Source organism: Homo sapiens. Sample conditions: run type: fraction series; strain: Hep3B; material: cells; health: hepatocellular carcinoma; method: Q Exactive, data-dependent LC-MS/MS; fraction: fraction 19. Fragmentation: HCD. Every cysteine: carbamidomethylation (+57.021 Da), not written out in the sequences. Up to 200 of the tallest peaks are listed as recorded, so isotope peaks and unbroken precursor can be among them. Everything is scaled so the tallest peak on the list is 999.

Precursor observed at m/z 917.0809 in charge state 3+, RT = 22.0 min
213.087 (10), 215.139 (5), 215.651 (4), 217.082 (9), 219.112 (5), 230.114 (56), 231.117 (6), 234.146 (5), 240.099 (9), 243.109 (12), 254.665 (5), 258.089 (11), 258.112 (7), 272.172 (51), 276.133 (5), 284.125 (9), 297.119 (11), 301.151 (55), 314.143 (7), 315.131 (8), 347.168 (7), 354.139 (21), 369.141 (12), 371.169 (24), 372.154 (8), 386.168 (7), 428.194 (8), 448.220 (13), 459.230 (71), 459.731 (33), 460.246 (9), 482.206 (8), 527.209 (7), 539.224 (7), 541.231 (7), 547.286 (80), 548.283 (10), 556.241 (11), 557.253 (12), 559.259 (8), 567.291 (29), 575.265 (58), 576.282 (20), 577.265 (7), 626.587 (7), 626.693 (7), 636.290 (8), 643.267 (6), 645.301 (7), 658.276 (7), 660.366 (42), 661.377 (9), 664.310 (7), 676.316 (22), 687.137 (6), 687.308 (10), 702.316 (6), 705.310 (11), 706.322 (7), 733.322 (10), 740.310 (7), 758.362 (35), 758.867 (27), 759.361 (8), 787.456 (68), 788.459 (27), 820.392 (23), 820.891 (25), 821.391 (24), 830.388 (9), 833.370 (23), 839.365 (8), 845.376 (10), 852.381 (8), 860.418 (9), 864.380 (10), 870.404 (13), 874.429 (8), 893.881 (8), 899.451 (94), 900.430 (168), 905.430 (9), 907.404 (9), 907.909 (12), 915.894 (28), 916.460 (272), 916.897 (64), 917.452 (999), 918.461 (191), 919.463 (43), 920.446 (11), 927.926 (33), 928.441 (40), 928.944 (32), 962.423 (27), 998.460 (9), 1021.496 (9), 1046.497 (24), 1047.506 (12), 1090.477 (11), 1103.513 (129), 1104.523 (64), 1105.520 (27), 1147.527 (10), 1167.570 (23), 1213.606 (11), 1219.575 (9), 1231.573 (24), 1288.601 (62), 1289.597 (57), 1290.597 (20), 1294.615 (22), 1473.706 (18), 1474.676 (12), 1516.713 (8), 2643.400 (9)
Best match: TQAFQEQEQGQGQGQGEPCISSTPR with an M+1 precursor
Est. probability: 0.90
Other candidates: nothing close
Formula: C111H174N36O44S | Monoisotopic mass: 2747.2205 Da | Share of listed intensity explained: 36% | Bonds covered: 18 of 24 | From protein: Protein phosphatase Slingshot homolog 3 (SSH3, Q8TE77) | Measured neutral mass: 2748.221 Da (M+1 peak) | Residues the ladder does not order: T1-Q2, G10-Q13, S22-T23, P24-R25
Explained peaks: 213.087: b(2)-NH3 | 219.112: internal AF | 230.114: b(2) | 231.117: b(2) iso1 | 243.109: internal GQG | 258.089: internal PC | 272.172: y(2) | 276.133: internal FQ | 284.125: b(3)-NH3 | 297.119: internal EQG-H2O | 301.151: b(3) | 314.143: internal QGQ | 315.131: internal EQG | 371.169: internal QGQG | 372.154: internal GQGE | 386.168: internal QEQ | 448.220: b(4) | 459.230: y(8) 2+ | 459.731: y(8) 2+ iso1 | 460.246: y(4) | 547.286: y(5) | 548.283: a(5) | 559.259: b(5)-NH3 | 576.282: b(5) | 636.290: y(12)-NH3 2+ | 660.366: y(6) | 687.308: b(6)-H2O | 705.310: b(6) | 820.392: y(7) | 821.391: y(7) iso1 | 833.370: b(7) | 899.451: y(8)-H2O | 900.430: y(8)-NH3 | 962.423: b(8) | 1046.497: y(9) | 1047.506: y(9) iso1 | 1090.477: b(9) | 1103.513: y(10) | 1104.523: y(10) iso1 | 1105.520: y(10) iso2 | 1231.573: y(11) | 1288.601: y(12) | 1289.597: y(12) iso1 | 1290.597: y(12) iso2